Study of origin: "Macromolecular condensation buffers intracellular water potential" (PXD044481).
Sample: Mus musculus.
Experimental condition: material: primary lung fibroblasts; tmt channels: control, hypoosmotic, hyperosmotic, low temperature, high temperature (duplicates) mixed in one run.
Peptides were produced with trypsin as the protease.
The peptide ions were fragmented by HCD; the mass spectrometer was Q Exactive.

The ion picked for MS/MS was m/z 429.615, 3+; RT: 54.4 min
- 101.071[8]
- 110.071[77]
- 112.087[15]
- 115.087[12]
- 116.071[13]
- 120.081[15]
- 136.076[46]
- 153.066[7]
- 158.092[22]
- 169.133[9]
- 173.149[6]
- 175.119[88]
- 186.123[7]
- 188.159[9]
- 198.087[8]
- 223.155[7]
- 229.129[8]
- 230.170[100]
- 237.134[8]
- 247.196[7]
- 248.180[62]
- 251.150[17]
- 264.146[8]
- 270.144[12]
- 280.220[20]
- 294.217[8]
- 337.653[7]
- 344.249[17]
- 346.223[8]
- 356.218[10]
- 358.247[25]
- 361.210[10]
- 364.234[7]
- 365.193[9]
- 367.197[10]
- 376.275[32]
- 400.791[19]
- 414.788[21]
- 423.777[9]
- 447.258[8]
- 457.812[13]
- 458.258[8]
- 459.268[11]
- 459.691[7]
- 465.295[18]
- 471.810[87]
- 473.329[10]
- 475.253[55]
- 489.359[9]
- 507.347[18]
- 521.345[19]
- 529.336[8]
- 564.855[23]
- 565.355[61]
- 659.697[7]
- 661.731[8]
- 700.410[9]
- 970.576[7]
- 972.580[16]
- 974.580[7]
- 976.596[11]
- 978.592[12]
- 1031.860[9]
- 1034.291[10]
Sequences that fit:
- [+229.1629]-K[+229.1629]QINVAR (prob. 98%)
Bond coverage: 6 of 6 | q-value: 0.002 | Source protein: Prolow-density lipoprotein receptor-related protein 1 (Lrp1, Q91ZX7) | Residues: 1683-1689 | Precursor neutral mass: 1285.823 Da | Order not shown by the fragments: none
What each peak is:
| m/z | ion |
|---|---|
| 101.071 | immonium Q |
| 112.087 | immonium R-17 |
| 158.092 | y1-17 |
| 175.119 | y1 |
| 229.129 | y2-17 |
| 230.170 | intact tag |
| 294.217 | b1^2 |
| 358.247 | b2^2 |
| 414.788 | b3^2 |
| 459.268 | y4 |
| 471.810 | b4^2 |
| 521.345 | b5^2 |
| 700.410 | y6 |